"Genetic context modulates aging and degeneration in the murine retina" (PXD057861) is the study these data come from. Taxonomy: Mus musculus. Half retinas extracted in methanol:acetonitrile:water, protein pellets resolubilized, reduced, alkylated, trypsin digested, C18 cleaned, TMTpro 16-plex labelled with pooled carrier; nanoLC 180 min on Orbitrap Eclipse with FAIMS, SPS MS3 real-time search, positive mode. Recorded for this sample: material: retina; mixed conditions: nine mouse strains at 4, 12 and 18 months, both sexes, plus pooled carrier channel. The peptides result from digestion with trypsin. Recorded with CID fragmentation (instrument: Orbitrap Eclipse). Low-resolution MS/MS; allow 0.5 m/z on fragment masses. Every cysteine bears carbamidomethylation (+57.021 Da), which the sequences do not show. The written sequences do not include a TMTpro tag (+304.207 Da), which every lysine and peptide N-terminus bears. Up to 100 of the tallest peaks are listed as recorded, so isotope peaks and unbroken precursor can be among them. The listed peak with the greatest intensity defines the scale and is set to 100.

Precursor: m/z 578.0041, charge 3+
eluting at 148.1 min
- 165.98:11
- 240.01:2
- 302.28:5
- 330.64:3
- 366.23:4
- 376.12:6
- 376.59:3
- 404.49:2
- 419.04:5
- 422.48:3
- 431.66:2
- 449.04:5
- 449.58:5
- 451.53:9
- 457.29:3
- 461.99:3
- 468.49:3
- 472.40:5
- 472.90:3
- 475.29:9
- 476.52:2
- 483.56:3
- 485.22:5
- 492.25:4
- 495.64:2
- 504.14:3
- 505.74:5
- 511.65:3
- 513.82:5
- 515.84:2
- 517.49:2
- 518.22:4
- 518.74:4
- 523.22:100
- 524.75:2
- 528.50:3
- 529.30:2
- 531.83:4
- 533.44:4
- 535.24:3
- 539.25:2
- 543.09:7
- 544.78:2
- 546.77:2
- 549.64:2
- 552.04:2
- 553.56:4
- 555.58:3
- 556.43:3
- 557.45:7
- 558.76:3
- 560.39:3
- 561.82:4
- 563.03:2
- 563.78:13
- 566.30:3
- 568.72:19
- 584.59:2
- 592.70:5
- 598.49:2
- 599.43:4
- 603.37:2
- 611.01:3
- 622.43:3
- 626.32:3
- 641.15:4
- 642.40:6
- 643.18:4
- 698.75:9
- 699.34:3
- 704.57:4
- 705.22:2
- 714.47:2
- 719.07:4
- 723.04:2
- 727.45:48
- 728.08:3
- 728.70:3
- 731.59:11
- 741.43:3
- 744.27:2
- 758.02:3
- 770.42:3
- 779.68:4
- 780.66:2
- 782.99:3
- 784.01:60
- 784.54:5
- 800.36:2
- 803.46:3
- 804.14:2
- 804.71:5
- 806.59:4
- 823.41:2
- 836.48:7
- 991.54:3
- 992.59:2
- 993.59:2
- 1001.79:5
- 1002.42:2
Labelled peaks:
- b13 2+, 784.01
- b12 2+, 727.45
- b4, 731.59
- y1, 165.98
- b2, 475.29
- b11 2+, 698.75
- b3, 603.37
Candidate: AVQQPDGLAVLGIF
Probability correct: 85%
Other possibilities: anything else 15%
Modified residues: only the fixed ones | Molecular formula: C74[13C]7H131N17[15N]2O22 | Precursor error: +0.8 ppm | Explained intensity: 26% | Bond coverage: 6 of 13 | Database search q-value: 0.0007 | Protein: Carbonic anhydrase 2 (Ca2, P00920) | Protein positions: 133-146 | Protein's organism: Mus musculus | Neutral mass: 1730.990 Da | Specificity: one end was not made by the enzyme | Order taken from the database: A1-V2, P5-L11